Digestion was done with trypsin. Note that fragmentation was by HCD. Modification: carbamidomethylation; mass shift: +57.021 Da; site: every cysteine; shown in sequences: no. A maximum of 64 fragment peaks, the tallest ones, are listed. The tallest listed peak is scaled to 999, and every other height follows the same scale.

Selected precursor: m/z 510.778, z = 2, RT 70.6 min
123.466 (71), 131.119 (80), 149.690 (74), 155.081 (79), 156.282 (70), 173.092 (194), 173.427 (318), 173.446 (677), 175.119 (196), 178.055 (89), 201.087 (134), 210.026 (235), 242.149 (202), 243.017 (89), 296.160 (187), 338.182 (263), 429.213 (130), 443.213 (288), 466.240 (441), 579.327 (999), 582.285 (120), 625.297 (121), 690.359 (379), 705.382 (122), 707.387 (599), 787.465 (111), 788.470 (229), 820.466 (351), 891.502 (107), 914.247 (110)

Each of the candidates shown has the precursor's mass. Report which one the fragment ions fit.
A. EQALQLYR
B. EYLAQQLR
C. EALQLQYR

The answer is C, EALQLQYR. Matched fragment ions of the b and y series: 4 for A, 2 for B and 8 for C.

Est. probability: 0.99
Peak assignments: y1 at 175.119, y2 at 338.182, y3 at 466.240, y4 at 579.327, y5 at 707.387, y6 at 820.466, y7 at 891.502, b2 at 201.087, y5-NH3 at 690.359, b3-H2O at 296.160, a2 at 173.092, internal-LQ at 242.149